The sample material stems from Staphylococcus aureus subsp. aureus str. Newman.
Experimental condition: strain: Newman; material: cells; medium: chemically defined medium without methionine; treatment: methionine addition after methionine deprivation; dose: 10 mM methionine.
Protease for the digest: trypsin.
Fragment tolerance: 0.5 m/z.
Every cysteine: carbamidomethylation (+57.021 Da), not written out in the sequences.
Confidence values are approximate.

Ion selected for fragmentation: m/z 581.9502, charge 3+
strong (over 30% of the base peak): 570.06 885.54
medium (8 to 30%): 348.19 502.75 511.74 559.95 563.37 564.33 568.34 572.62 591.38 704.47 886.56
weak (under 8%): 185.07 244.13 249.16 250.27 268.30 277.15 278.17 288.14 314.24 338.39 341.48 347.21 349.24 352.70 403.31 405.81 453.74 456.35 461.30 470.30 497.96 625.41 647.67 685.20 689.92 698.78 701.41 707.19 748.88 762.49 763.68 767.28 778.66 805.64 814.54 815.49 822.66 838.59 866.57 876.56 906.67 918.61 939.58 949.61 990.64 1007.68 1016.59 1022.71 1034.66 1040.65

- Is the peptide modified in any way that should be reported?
  Yes. Reportable: a heavy SILAC label on R15.

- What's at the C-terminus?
  Arginine [R].

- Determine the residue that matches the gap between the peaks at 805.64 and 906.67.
  Subtraction gives 101.03, which matches the residue mass of threonine (T) (101.05).

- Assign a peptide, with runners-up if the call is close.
  GELHCIGATTLNEYR(+10.01) (confidence 99%)

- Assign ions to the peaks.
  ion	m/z
y2	348.19
y6 2+	403.31
y7 2+	453.74
b9 2+	470.30
b10-H2O 2+	511.74
y14 3+	563.37
b11-H2O 2+	568.34
y4	591.38
y5	704.47
y6	805.64
b8	838.59
y7	906.67
b9	939.58
y9	1034.66
b10	1040.65

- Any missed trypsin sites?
  Missed cleavages: none.

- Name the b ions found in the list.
  b8, b9 and b10.